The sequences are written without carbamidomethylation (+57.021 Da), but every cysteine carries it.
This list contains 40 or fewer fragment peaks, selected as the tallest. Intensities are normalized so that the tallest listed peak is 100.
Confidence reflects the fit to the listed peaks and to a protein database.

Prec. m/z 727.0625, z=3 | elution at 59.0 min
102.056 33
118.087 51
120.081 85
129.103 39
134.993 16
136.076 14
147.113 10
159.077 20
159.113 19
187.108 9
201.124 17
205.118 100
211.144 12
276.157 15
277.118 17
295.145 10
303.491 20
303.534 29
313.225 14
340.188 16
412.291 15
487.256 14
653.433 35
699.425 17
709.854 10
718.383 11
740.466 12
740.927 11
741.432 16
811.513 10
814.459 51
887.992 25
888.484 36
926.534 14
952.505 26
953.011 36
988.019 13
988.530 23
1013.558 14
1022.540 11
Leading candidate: KAIVQLSADSKPLEFFEASV
Assignment confidence: 99%
Mods: none | Elemental formula: C100H159N23O31 | Calculated mass: 2178.1572 Da | Bonds covered: 13 of 19 | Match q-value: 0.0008 | From protein: Large ribosomal subunit protein uL23 (rplW, A0ABT6TC19) | Order not shown by the fragments: K1-I3, Q5-L6, K11-E14
Annotated peaks: 102.056: imm. E, 118.087: y1, 120.081: imm. F, 159.077: internal SA, 187.108: y2-18, 201.124: internal LS, 205.118: y2, 211.144: internal PL, 276.157: y3, 277.118: internal EF, 295.145: internal FF, 313.225: b3, 340.188: internal PLE, 412.291: b4, 487.256: internal PLEF, 653.433: b6, 740.466: b7, 740.927: b14^2, 741.432: b14^2 isotope, 811.513: b8, 814.459: b15^2, 887.992: b16^2, 926.534: b9, 952.505: b17^2, 953.011: b17^2 isotope, 988.019: b18^2, 1013.558: b10, 1022.540: b19-18^2

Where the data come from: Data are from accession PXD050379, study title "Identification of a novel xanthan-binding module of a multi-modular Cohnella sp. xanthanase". Species sampled: Cohnella sp. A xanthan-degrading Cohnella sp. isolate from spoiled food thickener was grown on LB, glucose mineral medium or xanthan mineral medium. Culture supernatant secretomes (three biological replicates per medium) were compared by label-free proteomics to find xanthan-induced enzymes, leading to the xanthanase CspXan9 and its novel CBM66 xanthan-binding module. The sample: strain: 56 VKM B-36720; genome: JAZDQE000000000; material: culture supernatant (secretome); extract: in-gel tryptic digest. Digested with trypsin. Run on Q Exactive HF, fragmented with HCD.